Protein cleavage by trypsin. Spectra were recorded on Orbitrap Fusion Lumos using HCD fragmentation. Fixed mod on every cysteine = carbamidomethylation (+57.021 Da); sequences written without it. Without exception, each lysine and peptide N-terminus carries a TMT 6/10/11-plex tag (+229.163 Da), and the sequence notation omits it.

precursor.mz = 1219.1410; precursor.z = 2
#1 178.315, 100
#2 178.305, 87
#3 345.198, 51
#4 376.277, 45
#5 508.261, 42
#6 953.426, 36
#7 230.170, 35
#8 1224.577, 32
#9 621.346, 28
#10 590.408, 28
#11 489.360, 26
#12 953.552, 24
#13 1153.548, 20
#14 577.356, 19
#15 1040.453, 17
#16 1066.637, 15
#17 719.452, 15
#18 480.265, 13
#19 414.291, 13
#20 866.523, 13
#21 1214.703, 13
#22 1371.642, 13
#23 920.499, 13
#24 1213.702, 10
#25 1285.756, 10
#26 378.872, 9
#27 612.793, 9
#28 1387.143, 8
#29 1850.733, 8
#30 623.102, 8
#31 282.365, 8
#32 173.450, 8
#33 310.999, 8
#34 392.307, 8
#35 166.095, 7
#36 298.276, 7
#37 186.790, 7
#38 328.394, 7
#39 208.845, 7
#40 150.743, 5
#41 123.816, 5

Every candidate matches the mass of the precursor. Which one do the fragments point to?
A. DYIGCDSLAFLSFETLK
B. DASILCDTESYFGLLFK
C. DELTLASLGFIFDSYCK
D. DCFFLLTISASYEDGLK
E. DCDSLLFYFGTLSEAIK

Candidate A.

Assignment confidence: 99%
Assigned peaks: 376.277 y1, 489.360 y2, 590.408 y3, 719.452 y4, 866.523 y5, 953.552 y6, 1066.637 y7, 1213.702 y8, 345.198 b1, 508.261 b2, 621.346 b3, 953.426 b6, 1040.453 b7, 1153.548 b8, 1224.577 b9, 1371.642 b10, 480.265 a2, 230.170 cleaved tag, 1214.703 y8 isotope